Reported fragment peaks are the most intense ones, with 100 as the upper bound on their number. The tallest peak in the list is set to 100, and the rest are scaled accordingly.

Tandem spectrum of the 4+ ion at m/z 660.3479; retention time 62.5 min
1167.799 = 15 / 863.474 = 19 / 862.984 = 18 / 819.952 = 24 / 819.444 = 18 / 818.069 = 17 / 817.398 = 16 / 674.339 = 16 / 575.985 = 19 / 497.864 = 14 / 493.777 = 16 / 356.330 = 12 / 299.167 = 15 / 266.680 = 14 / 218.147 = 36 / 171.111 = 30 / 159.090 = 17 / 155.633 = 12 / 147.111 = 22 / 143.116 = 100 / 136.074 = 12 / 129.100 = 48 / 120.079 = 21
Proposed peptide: AVQEEDELSPEKLAIVNVGRQDAK (90%)
Molecular formula: C112H188N32O41
Precursor mass error: +0.6 ppm
Share of listed intensity explained: 56%
Cleavages seen: 7 of 23
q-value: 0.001
Fragment ions: 147.111 = y1, 218.147 = y2, 674.339 = y6, 493.777 = y9(2+), 862.984 = y16(2+), 171.111 = b2, 299.167 = b3, 129.100 = y1-18, 143.116 = a2

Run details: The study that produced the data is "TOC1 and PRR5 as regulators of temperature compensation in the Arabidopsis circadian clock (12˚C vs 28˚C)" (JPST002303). Origin (species): Arabidopsis thaliana. Proteins were proteolysed with trypsin. Instrument used: Orbitrap Exploris 480. Fragmentation used: HCD.